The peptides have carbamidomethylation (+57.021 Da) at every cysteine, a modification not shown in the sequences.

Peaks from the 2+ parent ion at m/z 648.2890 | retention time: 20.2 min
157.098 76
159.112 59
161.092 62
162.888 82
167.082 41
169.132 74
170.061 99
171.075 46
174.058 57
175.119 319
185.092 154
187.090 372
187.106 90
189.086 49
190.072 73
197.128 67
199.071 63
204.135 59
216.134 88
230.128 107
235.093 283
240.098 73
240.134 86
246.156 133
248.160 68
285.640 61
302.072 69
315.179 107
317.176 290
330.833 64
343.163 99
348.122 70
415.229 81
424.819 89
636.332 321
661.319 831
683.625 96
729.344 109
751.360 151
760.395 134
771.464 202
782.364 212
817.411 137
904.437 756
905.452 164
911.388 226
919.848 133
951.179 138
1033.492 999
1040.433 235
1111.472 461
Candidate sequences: {"MMESGVSQAEAR": 0.99}
PTMs: none; Elemental formula: C50H86N16O20S2; Precursor mass error: -0.9 ppm; Bonds covered: 7 of 11
Annotation:
- internal GV, 157.098
- internal VS-CO, 159.112
- y1, 175.119
- internal VS, 187.106
- a2, 235.093
- y2, 246.156
- internal MES, 348.122
- y6, 661.319
- y7, 760.395
- y8, 817.411
- y9, 904.437
- y10, 1033.492

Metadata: Recorded for this sample: organism: Carassius carassius. The peptides result from digestion with trypsin. Data acquired on Q Exactive.